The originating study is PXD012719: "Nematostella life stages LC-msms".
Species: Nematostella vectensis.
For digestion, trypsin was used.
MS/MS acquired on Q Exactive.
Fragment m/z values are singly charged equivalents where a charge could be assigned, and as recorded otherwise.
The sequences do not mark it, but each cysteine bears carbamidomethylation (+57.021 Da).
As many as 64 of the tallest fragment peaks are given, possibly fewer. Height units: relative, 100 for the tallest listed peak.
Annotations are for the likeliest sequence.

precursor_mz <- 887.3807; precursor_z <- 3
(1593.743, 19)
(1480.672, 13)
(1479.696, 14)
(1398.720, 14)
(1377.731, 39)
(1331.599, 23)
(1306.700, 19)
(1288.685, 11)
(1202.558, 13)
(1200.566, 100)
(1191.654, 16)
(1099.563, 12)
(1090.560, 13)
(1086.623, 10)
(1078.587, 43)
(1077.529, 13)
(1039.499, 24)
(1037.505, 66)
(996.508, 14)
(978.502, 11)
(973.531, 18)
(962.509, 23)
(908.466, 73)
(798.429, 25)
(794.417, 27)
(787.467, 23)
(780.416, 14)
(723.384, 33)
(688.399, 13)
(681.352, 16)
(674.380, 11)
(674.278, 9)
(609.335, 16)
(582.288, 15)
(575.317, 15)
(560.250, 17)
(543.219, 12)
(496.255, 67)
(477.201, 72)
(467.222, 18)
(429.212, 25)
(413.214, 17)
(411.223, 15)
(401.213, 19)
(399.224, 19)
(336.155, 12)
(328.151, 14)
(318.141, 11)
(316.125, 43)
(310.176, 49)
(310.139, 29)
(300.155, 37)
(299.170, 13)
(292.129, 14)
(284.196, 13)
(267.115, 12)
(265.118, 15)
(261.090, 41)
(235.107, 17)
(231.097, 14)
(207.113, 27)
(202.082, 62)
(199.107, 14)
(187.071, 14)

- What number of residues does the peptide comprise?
  It has 22 residues.

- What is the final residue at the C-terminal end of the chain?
  K = lysine.

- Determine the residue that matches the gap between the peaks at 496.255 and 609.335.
  Peak-to-peak difference 113.080; matches leucine or isoleucine (L/I), residue mass 113.084.

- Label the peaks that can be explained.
  1200.566 y9, 908.466 y7, 496.255 y3, 1037.505 y8, 202.082 b2, 310.176 y2, 316.125 b3, 723.384 y5, 794.417 y6, 429.212 b4, 1331.599 y10, 401.213 a4, 413.214 int. NANL, 560.250 b5, 609.335 y4, 299.170 int. ANL, 543.219 b5-NH3

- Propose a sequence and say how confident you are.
  SNNIMMTMGSDFMYENANLWYK (prob. 99%)

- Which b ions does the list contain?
  b2, b3, b4 and b5.

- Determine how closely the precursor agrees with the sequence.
  m/z (calc) = 887.3811; error = -0.5 ppm.